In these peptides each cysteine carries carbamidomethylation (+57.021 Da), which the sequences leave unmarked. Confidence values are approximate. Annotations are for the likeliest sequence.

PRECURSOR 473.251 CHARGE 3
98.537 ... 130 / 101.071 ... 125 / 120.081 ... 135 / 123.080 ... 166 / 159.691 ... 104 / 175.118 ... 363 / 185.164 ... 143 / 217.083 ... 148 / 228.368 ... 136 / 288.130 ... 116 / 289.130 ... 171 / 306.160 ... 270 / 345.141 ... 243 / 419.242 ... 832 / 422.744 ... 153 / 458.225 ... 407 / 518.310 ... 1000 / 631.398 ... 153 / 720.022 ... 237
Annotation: y1 +R (175.118); y2 +M (306.160); y3 +I (419.242); y4 +V (518.310); y5 +I (631.398); b2 +SE (217.083); b3 +Q (345.141); b4 +L (458.225); y2-NH3 (289.130); immonium Q (101.071)
Peptide call: SEQLVDDIVIMR (confidence 99%)
Elemental formula: C60H104N16O21S; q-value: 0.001; Residues whose order the peaks leave open: S1-E2, V5-D7

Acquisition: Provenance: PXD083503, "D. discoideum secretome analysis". Origin (species): Dictyostelium discoideum. The peptides result from digestion with trypsin. Instrument: Q Exactive.